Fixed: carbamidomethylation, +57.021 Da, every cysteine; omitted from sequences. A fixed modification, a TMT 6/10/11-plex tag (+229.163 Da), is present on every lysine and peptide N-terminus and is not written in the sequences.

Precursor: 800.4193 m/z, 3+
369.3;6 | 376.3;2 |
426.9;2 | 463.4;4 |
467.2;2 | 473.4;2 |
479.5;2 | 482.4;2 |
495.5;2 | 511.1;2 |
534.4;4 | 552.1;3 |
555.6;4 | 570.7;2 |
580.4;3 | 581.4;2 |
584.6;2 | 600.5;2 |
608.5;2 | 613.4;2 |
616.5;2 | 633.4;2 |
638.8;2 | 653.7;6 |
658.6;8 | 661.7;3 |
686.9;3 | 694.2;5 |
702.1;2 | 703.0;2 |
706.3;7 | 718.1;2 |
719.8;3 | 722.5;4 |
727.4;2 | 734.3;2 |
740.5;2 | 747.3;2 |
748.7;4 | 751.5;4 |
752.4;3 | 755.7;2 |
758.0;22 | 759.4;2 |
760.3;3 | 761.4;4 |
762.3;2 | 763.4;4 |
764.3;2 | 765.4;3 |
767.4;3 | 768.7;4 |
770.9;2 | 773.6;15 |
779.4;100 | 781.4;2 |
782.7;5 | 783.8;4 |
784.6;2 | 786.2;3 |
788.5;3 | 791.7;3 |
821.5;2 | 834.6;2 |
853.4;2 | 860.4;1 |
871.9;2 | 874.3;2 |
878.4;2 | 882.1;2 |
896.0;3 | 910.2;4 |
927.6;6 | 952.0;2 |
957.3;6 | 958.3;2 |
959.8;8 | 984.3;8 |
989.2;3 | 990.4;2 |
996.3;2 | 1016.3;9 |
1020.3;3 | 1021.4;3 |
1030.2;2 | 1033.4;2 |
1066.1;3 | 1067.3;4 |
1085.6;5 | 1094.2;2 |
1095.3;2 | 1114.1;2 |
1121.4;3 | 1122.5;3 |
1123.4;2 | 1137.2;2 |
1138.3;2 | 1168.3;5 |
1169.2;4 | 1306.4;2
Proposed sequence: TIGVM[Oxidation]TM[Oxidation]VHGDNMGLVLPPR
Match probability: 90%
Calculated monoisotopic mass: 2398.2374 Da; Bond coverage: 4 of 19; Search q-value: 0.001
Peak identities: 482.4 = y4; 751.5 = y7; 759.4 = b12(2+); 959.8 = b16(2+); 1016.3 = b17(2+)

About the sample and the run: Sampled organism(s): Homo sapiens. The protein sample was treated with trypsin for digestion. The measurements used Orbitrap Fusion as the mass spectrometer and CID for fragmentation. MS2 resolution: low (0.5 m/z tolerance).